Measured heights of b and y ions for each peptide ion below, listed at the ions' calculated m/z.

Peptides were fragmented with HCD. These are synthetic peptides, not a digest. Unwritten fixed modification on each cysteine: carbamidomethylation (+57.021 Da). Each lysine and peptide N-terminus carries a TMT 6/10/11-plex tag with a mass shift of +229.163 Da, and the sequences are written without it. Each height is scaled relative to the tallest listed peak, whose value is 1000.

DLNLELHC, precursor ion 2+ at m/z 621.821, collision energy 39
179.048:300 y(1)|316.107:750 y(2)|345.197:330 b(1)|429.191:70 y(3)
458.281:200 b(2)|532.801:20 b(7)++|572.324:770 b(3)|685.408:470 b(4)
814.451:1000 b(5)|927.535:200 b(6)

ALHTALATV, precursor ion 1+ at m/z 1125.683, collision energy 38
301.207:890 b(1)|414.291:1000 b(2)|551.350:640 b(3)|652.398:490 b(4)
712.399:20 y(7)|723.435:500 b(5)|836.519:260 b(6)|907.556:100 b(7)
1008.604:20 b(8)

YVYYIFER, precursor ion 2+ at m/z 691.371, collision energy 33
175.119:1000 y(1)|304.162:60 y(2)|393.234:520 b(1)|451.230:60 y(3)
492.302:370 b(2)|564.314:50 y(4)|655.365:420 b(3)|727.377:110 y(5)
818.429:640 b(4)|890.441:220 y(6)|931.513:550 b(5)|989.509:270 y(7)
1078.581:170 b(6)|1207.624:210 b(7)

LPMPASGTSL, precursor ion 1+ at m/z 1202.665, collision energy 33
219.134:20 y(2)|343.254:1000 b(1)|440.307:230 b(2)|464.235:60 y(5)
535.272:20 y(6)|571.348:780 b(3)|632.325:940 y(7)|668.400:20 b(4)
739.437:180 b(5)|763.365:70 y(8)|826.469:120 b(6)|860.418:480 y(9)
883.491:80 b(7)|984.539:110 b(8)|1071.571:60 b(9)

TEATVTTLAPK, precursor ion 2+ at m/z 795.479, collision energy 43
331.218:240 b(1)|376.276:300 y(1)|460.260:490 b(2)|473.328:1000 y(2)
531.298:340 b(3)|544.366:170 y(3)|632.345:430 b(4)|657.450:30 y(4)
731.414:180 b(5)|758.497:20 y(5)|832.461:110 b(6)|859.545:20 y(6)
933.509:80 b(7)|1046.593:20 b(8)|1117.630:20 b(9)